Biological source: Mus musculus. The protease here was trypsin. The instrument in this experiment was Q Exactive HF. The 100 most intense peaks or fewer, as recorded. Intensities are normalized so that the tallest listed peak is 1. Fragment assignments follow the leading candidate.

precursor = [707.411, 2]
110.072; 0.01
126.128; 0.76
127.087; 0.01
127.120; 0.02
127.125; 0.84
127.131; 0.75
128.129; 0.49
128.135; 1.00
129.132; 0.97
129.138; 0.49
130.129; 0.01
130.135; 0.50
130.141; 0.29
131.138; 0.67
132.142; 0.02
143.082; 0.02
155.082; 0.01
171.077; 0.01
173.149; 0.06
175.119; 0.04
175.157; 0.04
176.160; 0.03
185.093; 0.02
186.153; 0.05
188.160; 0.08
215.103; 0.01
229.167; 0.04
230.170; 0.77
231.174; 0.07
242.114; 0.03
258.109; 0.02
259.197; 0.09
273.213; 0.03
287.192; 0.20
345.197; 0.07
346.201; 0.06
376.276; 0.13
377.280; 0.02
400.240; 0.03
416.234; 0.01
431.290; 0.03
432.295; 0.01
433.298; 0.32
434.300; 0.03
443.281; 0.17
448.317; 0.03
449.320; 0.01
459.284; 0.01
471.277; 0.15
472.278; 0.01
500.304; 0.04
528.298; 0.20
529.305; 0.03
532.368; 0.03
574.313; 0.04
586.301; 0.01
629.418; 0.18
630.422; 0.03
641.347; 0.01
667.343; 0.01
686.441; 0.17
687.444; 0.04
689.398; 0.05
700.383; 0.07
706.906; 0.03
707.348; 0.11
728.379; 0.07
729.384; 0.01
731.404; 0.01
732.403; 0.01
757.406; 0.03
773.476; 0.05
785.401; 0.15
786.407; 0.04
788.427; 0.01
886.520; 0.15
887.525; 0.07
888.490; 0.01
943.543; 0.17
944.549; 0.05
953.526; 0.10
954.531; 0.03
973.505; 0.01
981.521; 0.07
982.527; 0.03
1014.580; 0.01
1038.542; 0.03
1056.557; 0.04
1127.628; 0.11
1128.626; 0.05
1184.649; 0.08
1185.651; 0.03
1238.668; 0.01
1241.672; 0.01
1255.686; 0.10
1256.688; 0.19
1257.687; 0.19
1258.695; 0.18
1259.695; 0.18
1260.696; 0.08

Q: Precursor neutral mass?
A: In daltons, 1412.807, from (m/z − 1.00728) × 2.

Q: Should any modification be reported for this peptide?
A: Affirmative: a TMT 6/10/11-plex tag on the N-terminus, oxidation on P2, oxidation on P5 and a TMT 6/10/11-plex tag on K11.

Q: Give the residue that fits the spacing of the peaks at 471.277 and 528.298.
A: Difference 57.021, in line with glycine (G) (residue mass 57.021).

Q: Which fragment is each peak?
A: 128.135 reporter, 129.132 reporter, 127.125 reporter, 230.170 cleaved tag, 126.128 reporter, 127.131 reporter, 131.138 reporter, 130.135 reporter, 129.138 reporter, 128.129 reporter, 433.298 y2, 130.141 reporter, 528.298 b4, 287.192 b1, 629.418 y4, 686.441 y5, 443.281 a3, 943.543 y8, 886.520 y7, 785.401 b7, 471.277 b3, 376.276 y1, 1127.628 y10, 953.526 a9, 259.197 a1, 231.174 cleaved tag iso1, 728.379 b6, 700.383 a6, 981.521 b9, 887.525 y7 iso1, 1128.626 y10 iso1, 773.476 y6, 944.549 y8 iso1, 687.444 y5 iso1, 786.407 b7 iso1, 500.304 a4, 400.240 b2, 1038.542 b10, 954.531 a9 iso1, 529.305 b4 iso1, 757.406 a7, 434.300 y2 iso1, 242.114 int. P[+15.9949]AG, 630.422 y4 iso1, 532.368 y3, 982.527 b9 iso1, 258.109 int. GP[+15.9949]S, 377.280 y1 iso1, 127.120 reporter, 185.093 int. P[+15.9949]A, 143.082 int. GP[+15.9949]-CO, 132.142 reporter iso1, 472.278 b3 iso1, 130.129 reporter, 171.077 int. GP[+15.9949], 1014.580 y9, 155.082 int. GP, 641.347 b5, 729.384 b6 iso1, 127.087 int. GP-CO

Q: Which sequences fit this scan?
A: [+229.1629]-GP[+15.9949]AGP[+15.9949]SGPVGK[+229.1629] (confidence 0.90)

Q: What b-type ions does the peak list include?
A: b1, b2, b3, b4, b5, b6, b7, b9 and b10.

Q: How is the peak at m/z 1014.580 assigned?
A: m/z: 1014.580 | Ion: y9 | Description: the last 9 residues (AGPSGPVGK), charge 1+